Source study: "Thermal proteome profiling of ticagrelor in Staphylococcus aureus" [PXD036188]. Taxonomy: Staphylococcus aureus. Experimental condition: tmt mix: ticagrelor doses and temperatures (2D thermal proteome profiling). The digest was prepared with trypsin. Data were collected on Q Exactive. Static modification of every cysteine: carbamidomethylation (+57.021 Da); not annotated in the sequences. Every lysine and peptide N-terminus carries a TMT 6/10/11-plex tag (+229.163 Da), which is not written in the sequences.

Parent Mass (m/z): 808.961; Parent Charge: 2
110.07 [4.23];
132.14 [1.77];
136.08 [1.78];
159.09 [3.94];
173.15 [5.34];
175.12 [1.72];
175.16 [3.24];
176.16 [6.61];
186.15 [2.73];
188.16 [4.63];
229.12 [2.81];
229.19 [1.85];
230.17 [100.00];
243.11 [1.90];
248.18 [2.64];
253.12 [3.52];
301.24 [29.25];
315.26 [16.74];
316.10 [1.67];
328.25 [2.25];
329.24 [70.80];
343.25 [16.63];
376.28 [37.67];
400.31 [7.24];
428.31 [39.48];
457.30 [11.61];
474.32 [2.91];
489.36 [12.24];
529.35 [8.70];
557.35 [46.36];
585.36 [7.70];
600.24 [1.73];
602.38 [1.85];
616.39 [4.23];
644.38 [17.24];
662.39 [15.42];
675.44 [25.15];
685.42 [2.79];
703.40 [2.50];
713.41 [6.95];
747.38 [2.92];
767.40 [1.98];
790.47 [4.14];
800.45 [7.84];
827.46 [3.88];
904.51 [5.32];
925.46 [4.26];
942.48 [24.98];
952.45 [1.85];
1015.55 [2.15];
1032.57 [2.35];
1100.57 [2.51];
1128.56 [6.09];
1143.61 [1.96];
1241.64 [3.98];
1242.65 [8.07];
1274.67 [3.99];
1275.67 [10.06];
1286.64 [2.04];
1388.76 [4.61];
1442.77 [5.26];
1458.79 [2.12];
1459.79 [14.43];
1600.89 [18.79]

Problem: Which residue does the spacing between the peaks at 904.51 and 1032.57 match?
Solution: The residue mass of glutamine (Q) is 128.06, which matches the gap of 128.06.

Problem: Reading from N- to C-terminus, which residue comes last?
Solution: Lysine, K.

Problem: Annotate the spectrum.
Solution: y1 376.28, y2 489.36, y3 675.44, y4 790.47, y5 904.51, y6 1032.57, y8 1274.67, b1 343.25, b2 457.30, b3 585.36, b4 713.41, b5 827.46, b6 942.48, b7 1128.56, b8 1241.64, y6-17 1015.55, y7-17 1143.61, b6-17 925.46, a1 315.26, a4 685.42, a7 1100.57, p-17^2 800.45, immonium W 159.09, cleaved tag 230.17

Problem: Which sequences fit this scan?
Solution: INQQNDWIK - almost certain, 99%

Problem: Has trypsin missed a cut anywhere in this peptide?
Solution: None were missed.

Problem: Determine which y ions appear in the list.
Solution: y1, y2, y3, y4, y5, y6 and y8.